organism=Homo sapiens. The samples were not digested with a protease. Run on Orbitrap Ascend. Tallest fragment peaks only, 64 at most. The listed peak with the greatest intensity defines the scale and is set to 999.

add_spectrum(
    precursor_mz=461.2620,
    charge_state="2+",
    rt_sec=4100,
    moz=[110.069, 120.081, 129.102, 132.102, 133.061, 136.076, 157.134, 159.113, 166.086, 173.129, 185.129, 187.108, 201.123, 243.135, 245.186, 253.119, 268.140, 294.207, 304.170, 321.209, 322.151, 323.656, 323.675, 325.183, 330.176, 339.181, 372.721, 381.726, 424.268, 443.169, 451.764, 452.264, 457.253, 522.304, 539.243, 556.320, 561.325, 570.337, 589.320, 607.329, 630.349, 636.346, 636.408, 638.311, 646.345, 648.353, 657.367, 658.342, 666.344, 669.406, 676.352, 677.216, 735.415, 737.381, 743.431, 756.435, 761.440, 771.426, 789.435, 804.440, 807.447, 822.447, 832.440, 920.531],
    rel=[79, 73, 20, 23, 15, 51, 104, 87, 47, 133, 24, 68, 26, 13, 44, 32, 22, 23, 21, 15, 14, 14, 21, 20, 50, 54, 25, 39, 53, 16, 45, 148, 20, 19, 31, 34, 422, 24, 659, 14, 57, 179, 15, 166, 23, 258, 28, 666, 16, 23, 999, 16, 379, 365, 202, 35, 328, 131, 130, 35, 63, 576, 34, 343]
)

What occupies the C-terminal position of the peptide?
Phenylalanine, symbol F.

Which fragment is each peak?
mz,ion
166.086,y1
253.119,y2
522.304,y4
636.346,y5
735.415,y6
822.447,y7
187.108,b2
556.320,b5
669.406,b6
756.435,b7
804.440,y7-H2O
159.113,a2
457.253,internal SVNR
120.081,immonium F

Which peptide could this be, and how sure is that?
VSVNRLSF (almost certain, 99%)

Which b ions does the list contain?
b2, b5, b6 and b7.

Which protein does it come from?
Aryl hydrocarbon receptor nuclear translocator (ARNT, P27540), residues 277 to 284.

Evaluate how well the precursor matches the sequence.
Error in ppm: +1.6 (calculated m/z 461.2613).

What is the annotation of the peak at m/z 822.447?
The identity of the m/z 822.447 peak is y7: the last 7 residues (SVNRLSF), charge 1+.